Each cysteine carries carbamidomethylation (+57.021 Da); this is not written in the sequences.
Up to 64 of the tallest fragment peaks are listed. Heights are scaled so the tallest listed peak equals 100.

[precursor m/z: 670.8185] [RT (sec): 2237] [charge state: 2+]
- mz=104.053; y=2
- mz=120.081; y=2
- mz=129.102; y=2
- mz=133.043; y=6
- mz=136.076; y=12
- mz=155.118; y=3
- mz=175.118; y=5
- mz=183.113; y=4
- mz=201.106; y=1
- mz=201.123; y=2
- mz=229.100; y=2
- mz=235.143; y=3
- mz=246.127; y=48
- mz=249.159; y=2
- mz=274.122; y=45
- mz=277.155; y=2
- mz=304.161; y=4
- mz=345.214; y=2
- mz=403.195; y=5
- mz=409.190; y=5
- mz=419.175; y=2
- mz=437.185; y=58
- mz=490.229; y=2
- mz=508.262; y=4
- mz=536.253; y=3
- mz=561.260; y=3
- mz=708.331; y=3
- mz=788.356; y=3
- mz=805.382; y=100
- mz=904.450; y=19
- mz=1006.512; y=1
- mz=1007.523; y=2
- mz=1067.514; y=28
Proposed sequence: CLYVPFAGEER
Conf.: firm
PTMs: only the fixed ones
Formula: C60H89N15O18S
Precursor error: -0.5 ppm
Source protein: Uncharacterized protein (NEZAVI_LOCUS11863, A0A9P0HK59)
Residues: 136-146
Species: Nezara viridula
Precursor neutral mass: 1339.622 Da
Ions assigned: 120.081 = F immonium, 133.043 = a1, 136.076 = Y immonium, 175.118 = y1, 246.127 = a2, 249.159 = int(LY-CO), 274.122 = b2, 277.155 = int(LY), 304.161 = y2, 403.195 = y7^2, 409.190 = a3, 419.175 = b3-H2O, 437.185 = b3, 490.229 = y4, 508.262 = a4, 536.253 = b4, 561.260 = y5, 708.331 = y6, 788.356 = y7-NH3, 805.382 = y7, 904.450 = y8, 1067.514 = y9

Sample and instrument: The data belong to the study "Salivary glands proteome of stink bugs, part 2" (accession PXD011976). The biological material was derived from Nezara viridula. Sample details: material: salivary glands; sex and stage: mature female; extract: soluble protein extract, trypsin digest. Proteins were cut into peptides with trypsin. Acquisition instrument: Q Exactive Plus.